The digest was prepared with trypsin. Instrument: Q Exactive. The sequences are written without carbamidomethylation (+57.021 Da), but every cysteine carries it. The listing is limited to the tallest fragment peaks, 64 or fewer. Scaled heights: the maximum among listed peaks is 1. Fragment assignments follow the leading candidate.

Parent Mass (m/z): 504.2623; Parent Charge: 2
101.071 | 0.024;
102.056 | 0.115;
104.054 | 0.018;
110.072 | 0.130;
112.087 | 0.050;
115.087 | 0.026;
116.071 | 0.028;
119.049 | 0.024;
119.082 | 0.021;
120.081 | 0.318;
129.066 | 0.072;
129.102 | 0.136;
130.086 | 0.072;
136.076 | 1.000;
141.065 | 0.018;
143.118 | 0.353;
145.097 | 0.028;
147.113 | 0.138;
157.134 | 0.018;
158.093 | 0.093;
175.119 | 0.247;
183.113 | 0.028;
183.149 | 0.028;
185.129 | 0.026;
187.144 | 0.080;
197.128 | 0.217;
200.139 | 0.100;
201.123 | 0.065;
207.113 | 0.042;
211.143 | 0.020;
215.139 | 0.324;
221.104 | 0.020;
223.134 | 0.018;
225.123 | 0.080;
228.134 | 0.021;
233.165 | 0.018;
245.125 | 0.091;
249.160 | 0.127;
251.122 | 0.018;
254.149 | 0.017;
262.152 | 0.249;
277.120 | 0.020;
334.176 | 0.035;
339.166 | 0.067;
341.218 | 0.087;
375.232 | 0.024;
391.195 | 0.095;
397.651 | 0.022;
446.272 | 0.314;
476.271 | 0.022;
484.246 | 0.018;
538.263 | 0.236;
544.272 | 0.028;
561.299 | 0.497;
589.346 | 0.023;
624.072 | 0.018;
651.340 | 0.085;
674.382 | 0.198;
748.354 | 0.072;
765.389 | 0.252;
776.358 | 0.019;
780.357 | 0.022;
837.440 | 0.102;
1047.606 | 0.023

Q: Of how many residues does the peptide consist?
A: Residue count: 8.

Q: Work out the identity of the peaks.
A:
175.119,y1 +R
262.152,y2 +S
391.195,y3 +E
538.263,y4 +F
651.340,y5 +L
765.389,y6 +N
158.093,y1-NH3
245.125,y2-NH3
225.123,b2-H2O
339.166,b3-H2O
102.056,a1
215.139,a2
341.218,internal-INL
112.087,imm. R-NH3
120.081,imm. F

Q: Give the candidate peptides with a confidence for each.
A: EINLFESR [very high, 99%]

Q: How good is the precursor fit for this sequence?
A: The theoretical m/z is 504.2615, which gives an error of +1.7 ppm.

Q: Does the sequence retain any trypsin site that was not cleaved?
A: None were missed.

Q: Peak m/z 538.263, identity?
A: For m/z 538.263, the assignment is y4: the last 4 residues (FESR), charge 1+.

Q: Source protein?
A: Methyl-accepting chemotaxis protein (FUT82_14470, A0AAE6IVU1, Treponema phagedenis), residues 219 to 226 (shared; other genes: 1).